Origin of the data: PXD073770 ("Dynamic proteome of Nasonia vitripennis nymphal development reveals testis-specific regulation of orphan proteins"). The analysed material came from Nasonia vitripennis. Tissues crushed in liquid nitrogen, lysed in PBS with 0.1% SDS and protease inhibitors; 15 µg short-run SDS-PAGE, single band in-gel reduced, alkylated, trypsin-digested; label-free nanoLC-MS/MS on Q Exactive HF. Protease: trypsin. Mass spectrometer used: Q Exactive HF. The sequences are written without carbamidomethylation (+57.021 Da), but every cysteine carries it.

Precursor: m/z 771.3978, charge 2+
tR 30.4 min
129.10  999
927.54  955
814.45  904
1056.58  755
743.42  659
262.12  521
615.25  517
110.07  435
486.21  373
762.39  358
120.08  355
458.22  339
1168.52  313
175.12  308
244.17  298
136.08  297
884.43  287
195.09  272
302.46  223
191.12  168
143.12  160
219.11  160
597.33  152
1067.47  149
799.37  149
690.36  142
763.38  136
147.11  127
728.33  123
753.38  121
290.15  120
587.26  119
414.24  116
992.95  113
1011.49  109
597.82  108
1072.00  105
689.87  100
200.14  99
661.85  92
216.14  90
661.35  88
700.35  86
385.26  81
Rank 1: YGAGHEIAGQVNVAR - 0.99
Modified residues: none
Calculated monoisotopic mass: 1540.7746 Da
Taxon: Nasonia vitripennis
Assignments:
129.10  999 = ?
927.54  955 = y9+
814.45  904 = y8+
1056.58  755 = y10+
743.42  659 = y7+
262.12  521 = ?
615.25  517 = b6+
110.07  435 = imm(H)
486.21  373 = b5+
762.39  358 = precursor-H2O++
120.08  355 = ?
458.22  339 = a5+
1168.52  313 = ?
175.12  308 = y1+
244.17  298 = ?
136.08  297 = imm(Y)
884.43  287 = ?
195.09  272 = int. GH
302.46  223 = ?
191.12  168 = ?
143.12  160 = ?
219.11  160 = ?
597.33  152 = y11++
1067.47  149 = ?
799.37  149 = b8+
690.36  142 = ?
763.38  136 = ?
147.11  127 = ?
728.33  123 = b7+
753.38  121 = ?
290.15  120 = ?
587.26  119 = a6+
414.24  116 = ?
992.95  113 = ?
1011.49  109 = ?
597.82  108 = ?
1072.00  105 = ?
689.87  100 = y14++
200.14  99 = ?
661.85  92 = y13++ iso1
216.14  90 = ?
661.35  88 = y13++
700.35  86 = ?
385.26  81 = ?